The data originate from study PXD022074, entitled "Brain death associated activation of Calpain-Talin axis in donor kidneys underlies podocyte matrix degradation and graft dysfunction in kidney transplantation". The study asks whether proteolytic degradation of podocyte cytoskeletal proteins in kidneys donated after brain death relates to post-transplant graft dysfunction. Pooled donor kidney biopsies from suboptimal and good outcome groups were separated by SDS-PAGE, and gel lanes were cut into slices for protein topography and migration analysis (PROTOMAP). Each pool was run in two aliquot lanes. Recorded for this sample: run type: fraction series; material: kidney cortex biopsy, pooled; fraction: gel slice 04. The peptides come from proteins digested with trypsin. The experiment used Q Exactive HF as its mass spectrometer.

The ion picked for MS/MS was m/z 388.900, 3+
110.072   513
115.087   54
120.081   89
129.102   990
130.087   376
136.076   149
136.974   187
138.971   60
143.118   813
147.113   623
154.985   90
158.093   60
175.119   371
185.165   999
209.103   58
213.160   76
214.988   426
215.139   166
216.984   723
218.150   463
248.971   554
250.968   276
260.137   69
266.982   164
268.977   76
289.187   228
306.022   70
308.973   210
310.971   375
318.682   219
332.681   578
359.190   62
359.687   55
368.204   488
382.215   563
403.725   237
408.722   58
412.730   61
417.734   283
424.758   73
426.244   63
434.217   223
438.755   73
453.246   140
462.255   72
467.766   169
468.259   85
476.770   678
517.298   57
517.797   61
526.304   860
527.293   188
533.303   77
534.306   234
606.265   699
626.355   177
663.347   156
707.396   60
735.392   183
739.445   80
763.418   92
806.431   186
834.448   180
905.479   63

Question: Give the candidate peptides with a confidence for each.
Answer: {"LVQRLEHAAK": "99%"}

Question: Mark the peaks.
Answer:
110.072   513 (H immonium)
115.087   54 (n/a)
120.081   89 (n/a)
129.102   990 (y1-18)
130.087   376 (y1-17)
136.076   149 (n/a)
136.974   187 (n/a)
138.971   60 (n/a)
143.118   813 (n/a)
147.113   623 (y1)
154.985   90 (n/a)
158.093   60 (n/a)
175.119   371 (n/a)
185.165   999 (a2)
209.103   58 (n/a)
213.160   76 (b2)
214.988   426 (n/a)
215.139   166 (n/a)
216.984   723 (n/a)
218.150   463 (y2)
248.971   554 (n/a)
250.968   276 (n/a)
260.137   69 (n/a)
266.982   164 (n/a)
268.977   76 (n/a)
289.187   228 (y3)
306.022   70 (n/a)
308.973   210 (n/a)
310.971   375 (n/a)
318.682   219 (n/a)
332.681   578 (n/a)
359.190   62 (n/a)
359.687   55 (n/a)
368.204   488 (n/a)
382.215   563 (n/a)
403.725   237 (n/a)
408.722   58 (n/a)
412.730   61 (n/a)
417.734   283 (n/a)
424.758   73 (n/a)
426.244   63 (y4)
434.217   223 (n/a)
438.755   73 (b7^2+)
453.246   140 (n/a)
462.255   72 (n/a)
467.766   169 (y8-18^2+)
468.259   85 (y8-17^2+)
476.770   678 (y8^2+)
517.298   57 (y9-18^2+)
517.797   61 (y9-18^2+ 13C)
526.304   860 (y9^2+)
527.293   188 (internal QRLE)
533.303   77 (n/a)
534.306   234 (n/a)
606.265   699 (n/a)
626.355   177 (n/a)
663.347   156 (n/a)
707.396   60 (n/a)
735.392   183 (n/a)
739.445   80 (b6)
763.418   92 (n/a)
806.431   186 (n/a)
834.448   180 (n/a)
905.479   63 (n/a)

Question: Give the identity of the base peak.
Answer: That's a2 at m/z 185.165, in other words the first 2 residues (LV), charge 1+, minus CO.

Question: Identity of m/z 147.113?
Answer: You are looking at y1 at m/z 147.113, which corresponds to the last residue (K), charge 1+.